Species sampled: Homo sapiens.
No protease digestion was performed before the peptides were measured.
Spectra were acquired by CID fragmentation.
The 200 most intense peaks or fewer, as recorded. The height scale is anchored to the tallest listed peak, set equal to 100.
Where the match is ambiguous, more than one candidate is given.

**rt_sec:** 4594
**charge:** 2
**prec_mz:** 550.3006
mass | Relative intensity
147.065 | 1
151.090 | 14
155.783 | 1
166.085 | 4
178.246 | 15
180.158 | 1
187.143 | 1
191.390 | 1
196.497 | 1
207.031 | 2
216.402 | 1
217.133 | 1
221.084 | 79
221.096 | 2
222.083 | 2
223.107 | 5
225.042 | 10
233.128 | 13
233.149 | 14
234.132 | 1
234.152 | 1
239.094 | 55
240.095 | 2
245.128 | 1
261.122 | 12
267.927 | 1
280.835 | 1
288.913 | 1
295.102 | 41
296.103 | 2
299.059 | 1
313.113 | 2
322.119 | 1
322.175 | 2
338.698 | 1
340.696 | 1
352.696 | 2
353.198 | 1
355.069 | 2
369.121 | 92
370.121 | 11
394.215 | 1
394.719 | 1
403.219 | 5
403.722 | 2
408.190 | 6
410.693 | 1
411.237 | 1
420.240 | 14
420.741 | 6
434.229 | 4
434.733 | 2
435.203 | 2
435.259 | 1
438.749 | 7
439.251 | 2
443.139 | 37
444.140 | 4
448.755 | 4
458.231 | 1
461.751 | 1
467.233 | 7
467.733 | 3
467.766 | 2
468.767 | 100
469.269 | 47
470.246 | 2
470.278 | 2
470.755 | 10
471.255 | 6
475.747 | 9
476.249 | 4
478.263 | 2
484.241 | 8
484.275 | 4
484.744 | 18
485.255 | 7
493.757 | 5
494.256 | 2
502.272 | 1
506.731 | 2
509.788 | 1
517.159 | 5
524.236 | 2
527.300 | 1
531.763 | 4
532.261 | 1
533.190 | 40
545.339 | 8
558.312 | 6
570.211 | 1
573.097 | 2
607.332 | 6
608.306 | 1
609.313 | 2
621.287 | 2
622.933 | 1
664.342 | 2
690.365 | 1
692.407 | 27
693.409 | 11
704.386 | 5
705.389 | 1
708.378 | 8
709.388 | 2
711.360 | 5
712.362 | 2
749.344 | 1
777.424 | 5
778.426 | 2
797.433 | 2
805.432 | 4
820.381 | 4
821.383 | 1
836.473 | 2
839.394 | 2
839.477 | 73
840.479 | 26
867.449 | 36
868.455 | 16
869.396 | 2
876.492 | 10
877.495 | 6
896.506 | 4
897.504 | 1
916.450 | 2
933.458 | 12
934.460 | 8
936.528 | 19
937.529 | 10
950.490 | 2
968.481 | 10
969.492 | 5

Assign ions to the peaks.
mz,ion
468.767,y8^2
839.477,y7
469.269,y8^2 13C
867.449,b7
692.407,y6
840.479,y7 13C
936.528,y8
868.455,b7 13C
233.149,y2
420.240,y7^2
233.128,a2
261.122,b2
693.409,y6 13C
937.529,y8 13C
475.747,b8-H2O^2
545.339,y5
408.190,b3
420.741,y7^2 13C
704.386,int. PFFRGV
711.360,b5
476.249,b8-H2O^2 13C
434.229,b7^2
434.733,b7^2 13C
712.362,b5 13C
950.490,b8-H2O
234.152,y2 13C
705.389,int. PFFRGV 13C
411.237,y7-H2O^2
234.132,a2 13C

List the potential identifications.
YPFFRGVTI [near certain]
Probably co-isolated: HEINGLLVGF [z=2] - y1 166.085, y2 223.107, y3 322.175, y4 435.259, b6 664.342, b7 777.424, b8 876.492